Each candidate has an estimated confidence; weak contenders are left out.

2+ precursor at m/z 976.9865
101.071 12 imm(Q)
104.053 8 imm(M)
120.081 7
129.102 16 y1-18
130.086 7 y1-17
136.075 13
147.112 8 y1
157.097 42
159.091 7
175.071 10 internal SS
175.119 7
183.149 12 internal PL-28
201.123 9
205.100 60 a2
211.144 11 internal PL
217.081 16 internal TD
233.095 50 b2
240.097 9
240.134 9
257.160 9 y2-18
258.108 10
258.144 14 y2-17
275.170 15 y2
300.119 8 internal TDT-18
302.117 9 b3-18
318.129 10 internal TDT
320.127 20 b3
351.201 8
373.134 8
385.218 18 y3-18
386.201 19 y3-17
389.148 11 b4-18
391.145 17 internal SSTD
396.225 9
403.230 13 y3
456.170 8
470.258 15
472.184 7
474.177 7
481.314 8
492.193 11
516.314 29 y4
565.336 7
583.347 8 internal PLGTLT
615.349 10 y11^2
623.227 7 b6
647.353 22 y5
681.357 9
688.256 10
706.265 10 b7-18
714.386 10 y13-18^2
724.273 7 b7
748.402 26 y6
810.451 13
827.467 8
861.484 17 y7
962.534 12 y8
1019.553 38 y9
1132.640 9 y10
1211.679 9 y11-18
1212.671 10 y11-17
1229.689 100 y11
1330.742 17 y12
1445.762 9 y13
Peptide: TMSSTDTPLGTLTMLQQK (0.99)
Molecular formula: C81H141N21O30S2
Calculated monoisotopic mass: 1951.9595 Da
Mass error: -0.5 ppm
Bond coverage: 15 of 17
Precursor neutral mass: 1951.958 Da
Stretches of unproven order: T1-M2, S4-T5

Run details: The sample comes from Drosophila melanogaster. The peptides come from proteins digested with trypsin. The measurements used Q Exactive as the mass spectrometer and HCD for fragmentation.